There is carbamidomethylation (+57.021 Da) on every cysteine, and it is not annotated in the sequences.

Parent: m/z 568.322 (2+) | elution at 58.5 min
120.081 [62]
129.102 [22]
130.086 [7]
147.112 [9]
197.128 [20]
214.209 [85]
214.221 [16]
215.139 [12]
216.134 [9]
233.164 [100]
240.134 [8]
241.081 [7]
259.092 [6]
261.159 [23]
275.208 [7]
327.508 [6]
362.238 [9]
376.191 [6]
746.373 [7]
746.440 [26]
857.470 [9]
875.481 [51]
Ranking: {"FIEGDLVSKK": "confident"}
Modified residues: none; Theoretical neutral mass: 1134.6285 Da; Intensity explained: 66%; Bonds covered: 5 of 9; Source protein: DNA-directed RNA polymerase subunit beta' (rpoC, B9L7J7); Location: 1398-1407; Observed mass: 1134.629 Da; Order not fixed by the main ion series: F1-I2, G4-V7
Marked peaks: {"120.081": "Imm-F", "129.102": "y1-H2O+", "130.086": "y1-NH3+", "147.112": "y1+", "216.134": "int. SK", "233.164": "a2+", "261.159": "b2+", "275.208": "y2+", "362.238": "y3+", "746.440": "y7+", "857.470": "y8-H2O+", "875.481": "y8+"}

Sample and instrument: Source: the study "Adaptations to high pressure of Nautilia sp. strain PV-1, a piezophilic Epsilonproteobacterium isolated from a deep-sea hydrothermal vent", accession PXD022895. Sample origin: Nautilia sp. PV-1. The proteins were cleaved with trypsin. Instrument: Q Exactive HF.